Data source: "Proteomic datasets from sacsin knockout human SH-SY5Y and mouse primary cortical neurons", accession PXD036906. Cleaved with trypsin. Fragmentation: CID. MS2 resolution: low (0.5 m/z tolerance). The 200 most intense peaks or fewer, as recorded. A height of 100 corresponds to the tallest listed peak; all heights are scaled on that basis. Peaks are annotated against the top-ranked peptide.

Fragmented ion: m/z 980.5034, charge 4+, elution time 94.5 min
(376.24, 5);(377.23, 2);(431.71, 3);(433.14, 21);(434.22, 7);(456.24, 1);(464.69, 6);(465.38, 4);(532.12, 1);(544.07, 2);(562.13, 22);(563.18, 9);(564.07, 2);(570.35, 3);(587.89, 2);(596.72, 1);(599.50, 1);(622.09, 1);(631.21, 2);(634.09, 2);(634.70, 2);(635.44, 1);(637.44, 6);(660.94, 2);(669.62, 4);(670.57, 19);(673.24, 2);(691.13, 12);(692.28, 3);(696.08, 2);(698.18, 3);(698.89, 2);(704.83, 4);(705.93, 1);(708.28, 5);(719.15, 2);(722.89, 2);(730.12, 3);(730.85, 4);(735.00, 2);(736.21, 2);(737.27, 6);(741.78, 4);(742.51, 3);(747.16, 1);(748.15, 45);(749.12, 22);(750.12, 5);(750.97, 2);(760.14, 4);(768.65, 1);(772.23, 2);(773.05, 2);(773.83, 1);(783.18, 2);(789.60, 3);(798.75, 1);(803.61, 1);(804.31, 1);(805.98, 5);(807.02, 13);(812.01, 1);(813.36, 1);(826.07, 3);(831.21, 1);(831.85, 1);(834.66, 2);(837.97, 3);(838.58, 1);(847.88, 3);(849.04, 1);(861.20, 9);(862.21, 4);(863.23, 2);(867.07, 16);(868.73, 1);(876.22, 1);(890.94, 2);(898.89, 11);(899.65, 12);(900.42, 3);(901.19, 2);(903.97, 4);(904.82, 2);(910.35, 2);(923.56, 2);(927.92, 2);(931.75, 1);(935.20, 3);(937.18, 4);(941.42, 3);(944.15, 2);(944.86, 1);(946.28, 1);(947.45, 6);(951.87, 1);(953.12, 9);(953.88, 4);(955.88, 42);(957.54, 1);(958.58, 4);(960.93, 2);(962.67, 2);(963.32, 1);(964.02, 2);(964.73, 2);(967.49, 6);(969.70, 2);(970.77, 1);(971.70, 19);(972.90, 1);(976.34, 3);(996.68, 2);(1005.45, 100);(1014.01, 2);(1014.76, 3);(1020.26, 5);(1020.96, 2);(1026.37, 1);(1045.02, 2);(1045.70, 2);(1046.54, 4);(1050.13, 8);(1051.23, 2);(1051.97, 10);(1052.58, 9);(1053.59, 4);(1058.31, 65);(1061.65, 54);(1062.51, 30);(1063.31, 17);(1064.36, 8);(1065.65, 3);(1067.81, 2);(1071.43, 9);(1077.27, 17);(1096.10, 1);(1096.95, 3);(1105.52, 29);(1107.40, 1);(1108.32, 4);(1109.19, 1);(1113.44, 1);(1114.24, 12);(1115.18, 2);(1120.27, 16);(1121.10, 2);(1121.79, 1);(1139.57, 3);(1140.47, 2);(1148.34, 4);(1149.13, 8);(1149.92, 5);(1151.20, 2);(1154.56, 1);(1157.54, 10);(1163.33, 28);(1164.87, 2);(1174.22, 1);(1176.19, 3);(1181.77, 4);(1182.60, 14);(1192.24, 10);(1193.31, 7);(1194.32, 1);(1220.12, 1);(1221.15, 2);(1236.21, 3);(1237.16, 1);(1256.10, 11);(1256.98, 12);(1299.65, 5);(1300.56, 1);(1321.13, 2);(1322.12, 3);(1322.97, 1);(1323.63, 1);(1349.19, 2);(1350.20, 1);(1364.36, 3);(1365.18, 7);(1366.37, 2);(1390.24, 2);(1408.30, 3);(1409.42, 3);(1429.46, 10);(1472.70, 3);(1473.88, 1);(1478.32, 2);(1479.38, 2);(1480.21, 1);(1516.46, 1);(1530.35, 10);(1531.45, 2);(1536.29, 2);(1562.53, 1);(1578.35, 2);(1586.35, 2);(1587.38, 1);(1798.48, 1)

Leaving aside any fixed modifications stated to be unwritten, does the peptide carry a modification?
Yes, the peptide is modified: a TMT 6/10/11-plex tag on the N-terminus and a TMT 6/10/11-plex tag on K34.

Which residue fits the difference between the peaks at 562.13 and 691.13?
The residue mass of glutamate (E) is 129.04, which matches the gap of 129.00.

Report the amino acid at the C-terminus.
Lysine [K].

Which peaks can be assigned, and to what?
433.14: y2, 562.13: y3, 691.13: y4, 748.15: y5, 861.20: y6, 976.34: y7, 1063.31: y8, 1005.45: y17++, 772.23: b6, 898.89: b16++, 1105.52: b20++, 1256.10: b23++, 1299.65: b24++, 910.35: b7-H2O, 1052.58: b19-H2O++, 955.88: b17++ or y16++, 1061.65: b19++ or y18++, 1192.24: b22++ or y9, 434.22: y2 isotope, 563.18: y3 isotope, 692.28: y4 isotope, 749.12: y5 isotope, 862.21: y6 isotope, 1064.36: y8 isotope

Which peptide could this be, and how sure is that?
(tmt)-LIAASSRPNQAGSEGQLVLSSSQSEESDLGEEGK(tmt) [99%]

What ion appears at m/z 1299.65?
That's b24++ at m/z 1299.65, in other words the first 24 residues (LIAASSRPNQAGSEGQLVLSSSQS), charge 2+.